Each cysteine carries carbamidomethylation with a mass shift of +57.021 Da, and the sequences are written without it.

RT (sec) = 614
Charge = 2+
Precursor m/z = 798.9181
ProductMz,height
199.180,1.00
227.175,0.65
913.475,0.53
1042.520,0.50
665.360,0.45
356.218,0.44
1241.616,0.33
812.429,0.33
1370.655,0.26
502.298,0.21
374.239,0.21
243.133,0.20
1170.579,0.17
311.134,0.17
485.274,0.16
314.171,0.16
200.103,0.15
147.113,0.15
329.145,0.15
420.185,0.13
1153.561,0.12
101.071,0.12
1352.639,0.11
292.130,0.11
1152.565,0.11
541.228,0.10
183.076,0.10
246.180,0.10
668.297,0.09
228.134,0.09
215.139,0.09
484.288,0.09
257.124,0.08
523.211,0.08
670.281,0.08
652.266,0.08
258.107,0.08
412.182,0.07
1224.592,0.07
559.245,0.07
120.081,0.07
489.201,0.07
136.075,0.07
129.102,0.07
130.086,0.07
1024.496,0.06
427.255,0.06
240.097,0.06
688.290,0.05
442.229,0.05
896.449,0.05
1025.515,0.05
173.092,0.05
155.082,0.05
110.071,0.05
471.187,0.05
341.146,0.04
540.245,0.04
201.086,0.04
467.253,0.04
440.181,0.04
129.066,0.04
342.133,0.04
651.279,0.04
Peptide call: ILEAQETFYQQVK
Match probability: 99%
Precursor mass error: +1.3 ppm
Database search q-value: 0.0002
Precursor neutral mass: 1595.822 Da
Residues the ladder does not order: none
Peak assignments:
147.11 y1
246.18 y2
374.24 y3
502.30 y4
665.36 y5
812.43 y6
913.48 y7
1042.52 y8
1170.58 y9
1241.62 y10
1370.66 y11
227.18 b2
356.22 b3
427.26 b4
129.10 y1-H2O
130.09 y1-NH3
484.29 y4-H2O
485.27 y4-NH3
896.45 y7-NH3
1152.57 y9-H2O
1153.56 y9-NH3
1224.59 y10-NH3
1352.64 y11-H2O
199.18 a2
173.09 int. EA-CO
183.08 int. EA-H2O
200.10 int. AQ
201.09 int. EA
215.14 int. LE-CO
228.13 int. QV
240.10 int. QE-H2O
243.13 int. LE
257.12 int. QQ
258.11 int. QE
292.13 int. YQ
311.13 int. EAQ-H2O
314.17 int. LEA
329.15 int. EAQ
420.19 int. YQQ
442.23 int. LEAQ
540.25 int. TFYQ
541.23 int. ETFY
101.07 imm(Q)
120.08 imm(F)
136.08 imm(Y)

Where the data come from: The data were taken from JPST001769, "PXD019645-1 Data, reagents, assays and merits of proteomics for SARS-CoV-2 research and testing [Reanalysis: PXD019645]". enzyme=trypsin. Analysis was carried out on Orbitrap Fusion Lumos.